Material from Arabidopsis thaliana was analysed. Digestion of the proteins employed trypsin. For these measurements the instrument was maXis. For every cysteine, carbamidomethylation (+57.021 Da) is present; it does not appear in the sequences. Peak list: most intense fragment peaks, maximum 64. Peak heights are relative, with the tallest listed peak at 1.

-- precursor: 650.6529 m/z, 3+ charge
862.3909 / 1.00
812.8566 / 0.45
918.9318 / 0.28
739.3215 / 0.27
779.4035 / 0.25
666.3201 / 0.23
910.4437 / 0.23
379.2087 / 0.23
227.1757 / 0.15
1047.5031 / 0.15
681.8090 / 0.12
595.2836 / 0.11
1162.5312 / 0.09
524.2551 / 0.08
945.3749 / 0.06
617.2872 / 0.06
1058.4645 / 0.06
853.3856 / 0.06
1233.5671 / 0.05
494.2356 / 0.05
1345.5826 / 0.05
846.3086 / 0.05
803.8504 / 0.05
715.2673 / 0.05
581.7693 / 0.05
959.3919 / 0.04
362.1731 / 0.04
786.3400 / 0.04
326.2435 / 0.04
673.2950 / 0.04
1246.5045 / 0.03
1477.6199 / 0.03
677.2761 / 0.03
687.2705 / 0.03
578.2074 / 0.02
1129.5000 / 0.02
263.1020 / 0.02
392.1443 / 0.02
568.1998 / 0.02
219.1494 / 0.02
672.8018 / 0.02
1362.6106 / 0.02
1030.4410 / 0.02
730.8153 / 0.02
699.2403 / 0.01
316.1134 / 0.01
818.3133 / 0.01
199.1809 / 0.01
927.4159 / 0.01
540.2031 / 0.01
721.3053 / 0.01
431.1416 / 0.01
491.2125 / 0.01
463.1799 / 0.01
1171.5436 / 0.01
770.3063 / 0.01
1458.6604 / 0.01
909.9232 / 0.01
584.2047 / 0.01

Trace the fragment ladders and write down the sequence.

In neutral form, the 3+ precursor at m/z 650.6529 has a mass of 1948.937 Da.

Take water plus a proton (19.018) as the start and read the y series from the C-terminus:
y? 379.2087: +360.1909 = an unread stretch
y? 494.2356: +115.0269 = D
y? 595.2836: +101.0480 = T
y? 666.3201: +71.0365 = A
y? 779.4035: +113.0834 = L/I
y? 910.4437: +131.0402 = M
y? 1047.5031: +137.0594 = H
y? 1162.5312: +115.0281 = D
y? 1233.5671: +71.0359 = A
y? 1362.6106: +129.0435 = E
MH+ exceeds the last y ion by 587.33, corresponding to an unread stretch

b series, read from the N-terminus, starting from a proton (1.007):
b2 227.1757: +226.1684 = a mass that would fit L/I + L/I
b3 326.2435: +99.0678 = V
b? 1171.5436: +845.3001 = an unread stretch

Joining the ladders at b 326.2435 and y 1362.6106: 262.10 = possibly D + F, or M + M

That gives [226.1684 Da]V[262.10 Da]EADHMLATD[360.1909 Da]; these steps do not settle the rest. Any L could be I.

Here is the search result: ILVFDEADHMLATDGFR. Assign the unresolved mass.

- IL: calculated 226.168, observed 226.1684
- FD: calculated 262.095, observed 262.10
- GFR: calculated 360.191, observed 360.1909
Peptide mass: 1948.935 Da (calculated).

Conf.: high, 99%
Peak identities:
- a2+, 199.18
- b2+, 227.18
- FD internal, 263.10
- DEA internal, 316.11
- b3+, 326.24
- VFD internal, 362.17
- y3+, 379.21
- FDE internal, 392.14
- DEAD internal, 431.14
- FDEA internal, 463.18
- VFDE internal, 491.21
- y4+, 494.24
- y9++, 524.26
- y10++, 581.77
- y5+, 595.28
- y11++, 617.29
- y6+, 666.32
- y12-H2O++, 672.80
- y12-NH3++, 673.30
- y12++, 681.81
- y13-NH3++, 730.82
- y13++, 739.32
- y7+, 779.40
- y14-H2O++, 803.85
- y14++, 812.86
- y15-H2O++, 853.39
- y15++, 862.39
- y16-H2O++, 909.92
- y8+, 910.44
- y16++, 918.93
- y9+, 1047.50
- y10+, 1162.53
- b10+, 1171.54
- y11+, 1233.57
- y12-NH3+, 1345.58
- y12+, 1362.61